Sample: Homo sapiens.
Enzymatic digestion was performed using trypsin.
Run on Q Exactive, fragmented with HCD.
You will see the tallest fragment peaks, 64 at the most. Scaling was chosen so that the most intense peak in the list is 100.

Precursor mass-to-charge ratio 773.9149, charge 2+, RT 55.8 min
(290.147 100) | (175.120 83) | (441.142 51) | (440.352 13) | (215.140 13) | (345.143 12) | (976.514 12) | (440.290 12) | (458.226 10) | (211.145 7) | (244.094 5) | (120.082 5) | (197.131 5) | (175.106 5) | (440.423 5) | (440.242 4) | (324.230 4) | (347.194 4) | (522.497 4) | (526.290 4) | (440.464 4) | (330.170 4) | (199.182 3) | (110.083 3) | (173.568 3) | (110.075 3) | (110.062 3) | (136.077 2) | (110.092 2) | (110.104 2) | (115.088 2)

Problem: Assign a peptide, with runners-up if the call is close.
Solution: {"LTDQLPLIIVC(+47.98)DR": "85%"}

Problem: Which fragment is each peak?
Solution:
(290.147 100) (y(2)) | (175.120 83) (y(1)) | (441.142 51) (y(3)) | (440.352 13) (none) | (215.140 13) (b(2)) | (345.143 12) (internal TDQ) | (976.514 12) (y(8)) | (440.290 12) (none) | (458.226 10) (b(4)) | (211.145 7) (internal LP) | (244.094 5) (internal DQ) | (120.082 5) (none) | (197.131 5) (b(2)-H2O) | (175.106 5) (none) | (440.423 5) (none) | (440.242 4) (y(7)++) | (324.230 4) (internal LPL) | (347.194 4) (none) | (522.497 4) (none) | (526.290 4) (none) | (440.464 4) (none) | (330.170 4) (b(3)) | (199.182 3) (none) | (110.083 3) (none) | (173.568 3) (none) | (110.075 3) (none) | (110.062 3) (none) | (136.077 2) (none) | (110.092 2) (none) | (110.104 2) (none) | (115.088 2) (none)